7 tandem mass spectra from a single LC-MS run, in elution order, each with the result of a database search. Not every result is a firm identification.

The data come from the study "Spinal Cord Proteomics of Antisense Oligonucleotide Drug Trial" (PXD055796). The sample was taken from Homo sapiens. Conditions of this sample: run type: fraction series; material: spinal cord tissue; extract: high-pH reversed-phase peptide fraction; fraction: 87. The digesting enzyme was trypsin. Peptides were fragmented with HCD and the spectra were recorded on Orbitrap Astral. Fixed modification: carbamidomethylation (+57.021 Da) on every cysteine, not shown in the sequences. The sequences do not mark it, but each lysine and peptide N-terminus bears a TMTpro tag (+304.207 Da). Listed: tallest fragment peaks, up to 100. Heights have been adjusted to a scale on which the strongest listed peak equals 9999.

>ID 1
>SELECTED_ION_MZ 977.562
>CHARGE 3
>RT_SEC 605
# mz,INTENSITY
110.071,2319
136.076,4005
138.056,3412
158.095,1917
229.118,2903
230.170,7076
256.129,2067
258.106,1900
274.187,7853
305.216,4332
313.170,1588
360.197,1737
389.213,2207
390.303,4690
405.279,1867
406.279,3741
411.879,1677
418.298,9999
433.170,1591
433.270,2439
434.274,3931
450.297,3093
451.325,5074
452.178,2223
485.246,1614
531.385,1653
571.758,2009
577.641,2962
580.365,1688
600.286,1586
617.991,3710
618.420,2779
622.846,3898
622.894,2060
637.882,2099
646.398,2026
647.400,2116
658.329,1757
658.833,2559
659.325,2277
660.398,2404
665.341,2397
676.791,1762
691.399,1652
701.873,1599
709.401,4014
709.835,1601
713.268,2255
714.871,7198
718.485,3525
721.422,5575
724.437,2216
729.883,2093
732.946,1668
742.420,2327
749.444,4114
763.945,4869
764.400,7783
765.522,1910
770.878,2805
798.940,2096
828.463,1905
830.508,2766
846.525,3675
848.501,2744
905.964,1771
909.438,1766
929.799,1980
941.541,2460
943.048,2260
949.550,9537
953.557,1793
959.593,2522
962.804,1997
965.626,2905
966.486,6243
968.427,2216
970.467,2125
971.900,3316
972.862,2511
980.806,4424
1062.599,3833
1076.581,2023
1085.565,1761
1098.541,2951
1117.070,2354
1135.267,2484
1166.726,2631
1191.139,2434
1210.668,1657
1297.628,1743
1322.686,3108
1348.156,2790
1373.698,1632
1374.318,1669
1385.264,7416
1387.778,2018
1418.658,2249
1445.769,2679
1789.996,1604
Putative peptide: LISVETDIVVDHYKEEK with an M+1 precursor (0.99)
Explained intensity: 20%
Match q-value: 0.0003
Residues whose order the peaks leave open: V4-E5, T6-D7, I8-V9, V10-D11, H12-K14
Identified fragments: 418.298 -> b1; 721.422 -> y6^2; 451.325 -> y1; 390.303 -> a1; 305.216 -> tag ion; 709.401 -> y3; 136.076 -> immonium Y; 1062.599 -> b7; 846.525 -> b5; 618.420 -> b3; 1191.139 -> y15-H2O^2; 110.071 -> immonium H; 828.463 -> y8^2; 580.365 -> y2; 531.385 -> b2; 691.399 -> y3-H2O

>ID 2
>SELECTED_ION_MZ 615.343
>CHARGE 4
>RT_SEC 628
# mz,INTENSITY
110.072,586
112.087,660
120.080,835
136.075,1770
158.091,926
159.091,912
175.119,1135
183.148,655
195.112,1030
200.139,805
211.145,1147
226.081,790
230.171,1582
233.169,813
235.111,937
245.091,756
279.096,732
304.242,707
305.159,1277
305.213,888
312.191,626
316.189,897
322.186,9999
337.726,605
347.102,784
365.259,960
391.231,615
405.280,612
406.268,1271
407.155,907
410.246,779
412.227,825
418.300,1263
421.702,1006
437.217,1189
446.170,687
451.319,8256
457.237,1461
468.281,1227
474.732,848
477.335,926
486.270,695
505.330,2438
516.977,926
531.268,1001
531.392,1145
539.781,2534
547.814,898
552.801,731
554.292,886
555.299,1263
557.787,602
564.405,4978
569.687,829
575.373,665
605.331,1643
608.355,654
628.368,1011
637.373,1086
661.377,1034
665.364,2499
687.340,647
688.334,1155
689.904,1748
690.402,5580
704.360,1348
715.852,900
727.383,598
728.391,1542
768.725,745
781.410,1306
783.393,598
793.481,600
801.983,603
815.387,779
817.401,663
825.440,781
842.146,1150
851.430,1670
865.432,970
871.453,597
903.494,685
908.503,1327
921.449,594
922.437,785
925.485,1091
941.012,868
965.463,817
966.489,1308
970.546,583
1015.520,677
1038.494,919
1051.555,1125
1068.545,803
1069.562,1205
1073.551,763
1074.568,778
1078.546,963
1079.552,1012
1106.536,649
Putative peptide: TVCGENLPPLTYDQLK with an M+2 precursor (0.99)
Explained intensity: 33%
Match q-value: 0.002
Residues whose order the peaks leave open: G4-E5, P8-T11, Y12-Q14
Identified fragments: 451.319 -> y1; 690.402 -> y9^2 M+1; 564.405 -> y2; 665.364 -> b3; 505.330 -> b2; 136.075 -> immonium Y; 689.904 -> y9^2; 851.430 -> b5; 704.360 -> b4-H2O; 406.268 -> b1; 637.373 -> a3; 1079.552 -> b7 M+1; 1078.546 -> b7; 477.335 -> a2; 407.155 -> internal YDQ; 305.213 -> tag ion; 965.463 -> b6; 347.102 -> internal CGE; 446.170 -> internal VCGE; 312.191 -> internal PLT; 970.546 -> y5

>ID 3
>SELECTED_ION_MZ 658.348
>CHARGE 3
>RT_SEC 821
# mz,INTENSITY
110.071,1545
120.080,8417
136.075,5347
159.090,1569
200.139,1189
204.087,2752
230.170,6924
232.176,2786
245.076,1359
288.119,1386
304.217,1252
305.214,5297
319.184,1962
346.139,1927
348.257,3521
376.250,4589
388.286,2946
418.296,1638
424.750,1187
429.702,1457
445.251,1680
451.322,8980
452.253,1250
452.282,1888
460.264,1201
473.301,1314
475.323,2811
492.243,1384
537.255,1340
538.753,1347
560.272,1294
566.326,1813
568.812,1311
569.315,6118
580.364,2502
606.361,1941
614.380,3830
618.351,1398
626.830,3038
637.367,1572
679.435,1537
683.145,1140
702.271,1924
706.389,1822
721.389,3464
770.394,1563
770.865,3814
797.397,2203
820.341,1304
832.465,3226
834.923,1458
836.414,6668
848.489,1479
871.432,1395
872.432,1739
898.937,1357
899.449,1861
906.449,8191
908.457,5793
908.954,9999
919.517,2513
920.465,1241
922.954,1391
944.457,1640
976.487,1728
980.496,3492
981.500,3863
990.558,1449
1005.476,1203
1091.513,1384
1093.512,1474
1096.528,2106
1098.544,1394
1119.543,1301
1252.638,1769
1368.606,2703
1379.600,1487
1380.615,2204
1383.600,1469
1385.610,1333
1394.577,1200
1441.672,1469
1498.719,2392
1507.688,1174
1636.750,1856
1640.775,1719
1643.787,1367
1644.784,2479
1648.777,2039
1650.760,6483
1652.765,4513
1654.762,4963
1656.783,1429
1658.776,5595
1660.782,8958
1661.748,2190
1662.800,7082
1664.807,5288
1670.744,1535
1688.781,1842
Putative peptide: not identified

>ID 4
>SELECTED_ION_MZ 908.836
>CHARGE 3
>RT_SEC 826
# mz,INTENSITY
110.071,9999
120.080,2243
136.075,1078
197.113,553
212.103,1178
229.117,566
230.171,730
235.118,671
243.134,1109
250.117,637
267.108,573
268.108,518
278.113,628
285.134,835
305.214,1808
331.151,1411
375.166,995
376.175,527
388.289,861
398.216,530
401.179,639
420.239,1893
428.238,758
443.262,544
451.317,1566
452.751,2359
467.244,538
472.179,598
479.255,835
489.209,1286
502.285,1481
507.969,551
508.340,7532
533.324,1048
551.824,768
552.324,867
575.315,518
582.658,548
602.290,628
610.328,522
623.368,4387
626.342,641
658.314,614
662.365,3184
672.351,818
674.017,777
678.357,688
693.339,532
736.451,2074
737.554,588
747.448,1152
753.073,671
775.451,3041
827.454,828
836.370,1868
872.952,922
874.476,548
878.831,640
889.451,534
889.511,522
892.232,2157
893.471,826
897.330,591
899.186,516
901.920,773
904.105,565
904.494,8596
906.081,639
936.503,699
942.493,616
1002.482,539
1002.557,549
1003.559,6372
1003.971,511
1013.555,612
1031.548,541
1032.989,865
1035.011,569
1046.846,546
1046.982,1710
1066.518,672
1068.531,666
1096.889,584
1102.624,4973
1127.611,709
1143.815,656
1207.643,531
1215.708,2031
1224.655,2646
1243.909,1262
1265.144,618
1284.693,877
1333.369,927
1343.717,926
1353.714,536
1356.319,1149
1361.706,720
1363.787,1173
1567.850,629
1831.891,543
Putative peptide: DLEIEVVLFHPNYNIN[+0.9840]GK with an M+1 precursor (0.90)
Explained intensity: 58%
Residues whose order the peaks leave open: Y13-N14
Identified fragments: 110.071 -> immonium H; 904.494 -> b5; 508.340 -> y2; 1003.559 -> b6; 1102.624 -> b7; 623.368 -> y3; 662.365 -> b3; 775.451 -> b4; 1224.655 -> y8; 120.080 -> immonium F; 736.451 -> y4; 1215.708 -> b8; 420.239 -> b1; 305.214 -> tag ion; 451.317 -> y1; 489.209 -> internal PNYN; 212.103 -> internal PN; 243.134 -> internal LE; 136.075 -> immonium Y; 533.324 -> b2; 375.166 -> internal PNY; 285.134 -> internal FH; 1361.706 -> y9; 1127.611 -> y7; 235.118 -> internal HP; 250.117 -> internal NY-CO; 278.113 -> internal NY; 602.290 -> internal PNYNI; 1013.555 -> y6; 229.117 -> internal EV; 398.216 -> internal LFH

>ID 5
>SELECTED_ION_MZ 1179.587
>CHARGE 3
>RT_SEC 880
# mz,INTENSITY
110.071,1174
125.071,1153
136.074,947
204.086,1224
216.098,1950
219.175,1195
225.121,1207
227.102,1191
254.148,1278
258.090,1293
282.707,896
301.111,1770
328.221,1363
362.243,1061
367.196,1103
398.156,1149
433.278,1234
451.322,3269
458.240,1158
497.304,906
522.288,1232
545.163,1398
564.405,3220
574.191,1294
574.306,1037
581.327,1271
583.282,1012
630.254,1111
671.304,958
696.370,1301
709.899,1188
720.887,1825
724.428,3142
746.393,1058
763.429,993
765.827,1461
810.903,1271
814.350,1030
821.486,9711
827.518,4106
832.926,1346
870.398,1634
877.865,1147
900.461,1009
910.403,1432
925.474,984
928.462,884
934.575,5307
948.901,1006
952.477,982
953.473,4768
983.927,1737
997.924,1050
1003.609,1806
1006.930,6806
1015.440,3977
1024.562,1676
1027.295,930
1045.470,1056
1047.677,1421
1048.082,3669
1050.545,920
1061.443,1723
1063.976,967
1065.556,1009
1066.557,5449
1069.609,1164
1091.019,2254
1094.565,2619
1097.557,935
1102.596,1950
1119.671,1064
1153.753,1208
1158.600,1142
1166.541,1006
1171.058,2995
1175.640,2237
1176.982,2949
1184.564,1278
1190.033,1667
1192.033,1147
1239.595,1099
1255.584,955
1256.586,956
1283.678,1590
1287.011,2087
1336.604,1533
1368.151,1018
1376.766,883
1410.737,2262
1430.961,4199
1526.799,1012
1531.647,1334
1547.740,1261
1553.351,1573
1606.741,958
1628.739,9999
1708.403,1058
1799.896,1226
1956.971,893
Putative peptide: EFCENLSADCREN[+0.9840]VIMSQILPCIK with an M+1 precursor (0.80); or none of these (0.20)
Identified fragments: 821.486 -> y4; 1006.930 -> b14-NH3^2; 934.575 -> y5; 1015.440 -> b14^2; 451.322 -> y1; 564.405 -> y2; 724.428 -> y3; 870.398 -> b4; 1184.564 -> b7; 581.327 -> b2; 1166.541 -> b7-H2O; 1256.586 -> b8 M+1; 1255.584 -> b8; 282.707 -> y2^2; 1376.766 -> y9-NH3

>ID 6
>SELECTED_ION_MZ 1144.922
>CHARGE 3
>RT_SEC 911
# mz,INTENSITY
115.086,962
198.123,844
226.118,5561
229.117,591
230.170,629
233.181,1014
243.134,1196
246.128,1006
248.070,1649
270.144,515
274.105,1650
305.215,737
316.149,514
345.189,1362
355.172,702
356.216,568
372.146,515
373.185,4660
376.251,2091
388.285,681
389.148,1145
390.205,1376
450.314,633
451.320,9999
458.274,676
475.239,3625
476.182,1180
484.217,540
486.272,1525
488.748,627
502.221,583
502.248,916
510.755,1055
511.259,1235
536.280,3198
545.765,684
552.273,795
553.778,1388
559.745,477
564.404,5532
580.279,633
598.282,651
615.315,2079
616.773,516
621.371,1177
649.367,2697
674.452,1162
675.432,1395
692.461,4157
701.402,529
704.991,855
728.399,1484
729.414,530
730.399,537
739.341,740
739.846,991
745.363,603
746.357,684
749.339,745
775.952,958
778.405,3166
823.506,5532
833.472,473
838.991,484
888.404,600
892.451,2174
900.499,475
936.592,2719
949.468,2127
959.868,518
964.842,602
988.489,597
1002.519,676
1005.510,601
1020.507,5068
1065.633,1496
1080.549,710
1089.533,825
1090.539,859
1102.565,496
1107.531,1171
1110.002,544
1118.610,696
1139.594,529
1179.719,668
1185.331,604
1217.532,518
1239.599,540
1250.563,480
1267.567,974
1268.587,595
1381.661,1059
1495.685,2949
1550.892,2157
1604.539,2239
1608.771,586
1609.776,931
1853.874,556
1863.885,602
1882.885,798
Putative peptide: ACIENGASCIDISGEPQFLELMQLK with an M+1 precursor (0.99)
Explained intensity: 67%
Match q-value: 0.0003
Residues whose order the peaks leave open: I10-D11, S13-E15, P16-L19
Identified fragments: 451.320 -> y1; 226.118 -> internal PQ; 564.404 -> y2; 823.506 -> y4; 1020.507 -> b7; 373.185 -> internal PQF; 692.461 -> y3; 536.280 -> b2; 778.405 -> b4; 1495.685 -> b11; 936.592 -> y5; 649.367 -> b3; 892.451 -> b5; 1550.892 -> y10; 949.468 -> b6; 376.251 -> b1; 615.315 -> internal PQFLE; 274.105 -> internal SGE; 248.070 -> internal SC; 486.272 -> internal PQFL; 1065.633 -> y6; 728.399 -> internal PQFLEL; 675.432 -> y3-NH3; 390.205 -> internal FLE; 243.134 -> internal IE; 476.182 -> internal SCID; 621.371 -> a3; 1107.531 -> b8; 674.452 -> y3-H2O; 389.148 -> internal CID; 1267.567 -> b9; 775.952 -> y10^2; 1609.776 -> b12 M+1; 1090.539 -> b8-H2O M+1; 198.123 -> internal PQ-CO; 1089.533 -> b8-H2O; 305.215 -> tag ion; 229.117 -> internal ID; 1608.771 -> b12; 356.216 -> internal LEL; 316.149 -> internal DIS; 1250.563 -> b9-NH3

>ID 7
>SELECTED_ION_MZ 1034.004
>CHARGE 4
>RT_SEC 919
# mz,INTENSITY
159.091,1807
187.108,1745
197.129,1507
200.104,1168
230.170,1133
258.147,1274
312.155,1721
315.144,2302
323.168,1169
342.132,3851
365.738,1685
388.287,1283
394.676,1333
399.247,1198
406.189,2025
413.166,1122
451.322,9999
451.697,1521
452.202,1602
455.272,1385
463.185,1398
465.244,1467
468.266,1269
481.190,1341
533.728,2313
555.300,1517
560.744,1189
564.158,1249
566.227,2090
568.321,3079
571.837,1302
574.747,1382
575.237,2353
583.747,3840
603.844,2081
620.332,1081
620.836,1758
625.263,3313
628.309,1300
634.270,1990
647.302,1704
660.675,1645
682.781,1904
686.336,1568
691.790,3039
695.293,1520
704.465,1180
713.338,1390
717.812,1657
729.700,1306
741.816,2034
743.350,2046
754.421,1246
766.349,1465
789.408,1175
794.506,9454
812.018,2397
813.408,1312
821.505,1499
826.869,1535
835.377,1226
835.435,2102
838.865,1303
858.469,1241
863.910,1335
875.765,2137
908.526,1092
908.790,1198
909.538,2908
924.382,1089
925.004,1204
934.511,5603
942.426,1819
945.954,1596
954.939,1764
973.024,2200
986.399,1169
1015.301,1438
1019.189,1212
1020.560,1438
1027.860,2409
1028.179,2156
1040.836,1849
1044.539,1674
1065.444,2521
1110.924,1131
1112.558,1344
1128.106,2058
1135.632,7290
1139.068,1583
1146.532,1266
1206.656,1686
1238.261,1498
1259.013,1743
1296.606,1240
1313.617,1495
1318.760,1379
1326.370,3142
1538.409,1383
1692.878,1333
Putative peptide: CYCNYTTDVVASVAFGTPVDSWQAPEDPFVK with an M+1 precursor (0.90)
Explained intensity: 30%
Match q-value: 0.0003
Residues whose order the peaks leave open: C3-Y5, T6-A14, F15-Q23, P25-E26, P28-V30
Identified fragments: 451.322 -> y1; 794.506 -> y4; 1135.632 -> y7; 342.132 -> internal PED; 568.321 -> y7^2; 909.538 -> y5; 1065.444 -> b5; 603.844 -> y8^2; 159.091 -> immonium W; 312.155 -> internal PVD; 1206.656 -> y8; 1139.068 -> y18-H2O^2; 465.244 -> b1; 1020.560 -> y6-H2O; 455.272 -> y5^2; 1112.558 -> y17^2; 481.190 -> internal YTTD; 628.309 -> b2; 258.147 -> internal VAS; 413.166 -> internal APED